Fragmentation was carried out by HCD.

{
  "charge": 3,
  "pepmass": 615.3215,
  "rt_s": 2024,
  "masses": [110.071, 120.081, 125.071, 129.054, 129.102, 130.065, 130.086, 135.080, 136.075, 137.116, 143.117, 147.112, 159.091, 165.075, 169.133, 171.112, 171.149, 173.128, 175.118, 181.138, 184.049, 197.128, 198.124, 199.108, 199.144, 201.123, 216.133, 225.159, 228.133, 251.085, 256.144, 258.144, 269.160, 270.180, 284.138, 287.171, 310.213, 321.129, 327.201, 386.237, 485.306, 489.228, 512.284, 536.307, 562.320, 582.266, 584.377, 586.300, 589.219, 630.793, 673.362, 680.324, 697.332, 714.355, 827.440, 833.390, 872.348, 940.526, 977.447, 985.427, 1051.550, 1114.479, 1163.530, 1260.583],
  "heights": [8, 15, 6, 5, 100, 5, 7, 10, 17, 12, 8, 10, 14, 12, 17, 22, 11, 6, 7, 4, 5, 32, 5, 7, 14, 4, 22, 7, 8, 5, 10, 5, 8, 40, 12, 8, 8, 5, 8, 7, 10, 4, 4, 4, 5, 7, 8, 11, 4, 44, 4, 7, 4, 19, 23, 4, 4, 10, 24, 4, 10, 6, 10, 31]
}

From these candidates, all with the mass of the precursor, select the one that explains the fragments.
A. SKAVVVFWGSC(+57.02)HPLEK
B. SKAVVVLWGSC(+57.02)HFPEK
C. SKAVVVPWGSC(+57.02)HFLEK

Choose C, SKAVVVPWGSC(+57.02)HFLEK. Tally of matched b and y ions: 9 for A, 9 for B and 17 for C.

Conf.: 0.99
Annotated peaks:
m/z 129.102: y1-H2O
m/z 630.793: y10(2+)
m/z 270.180: internal-AVV
m/z 1260.583: y10
m/z 977.447: y8
m/z 216.133: b2
m/z 120.081: imm F
m/z 159.091: imm W
m/z 586.300: b11(2+)
m/z 485.306: b5
m/z 147.112: y1
m/z 1163.530: y9
m/z 269.160: b3-H2O
m/z 287.171: b3
m/z 584.377: b6
m/z 110.071: imm H
m/z 130.086: y1-NH3
m/z 386.237: b4
m/z 680.324: y11(2+)
m/z 199.108: b2-NH3
m/z 582.266: y9(2+)
m/z 198.124: b2-H2O
m/z 258.144: y2-H2O
m/z 673.362: y5
m/z 833.390: y6
m/z 489.228: y8(2+)
m/z 536.307: y4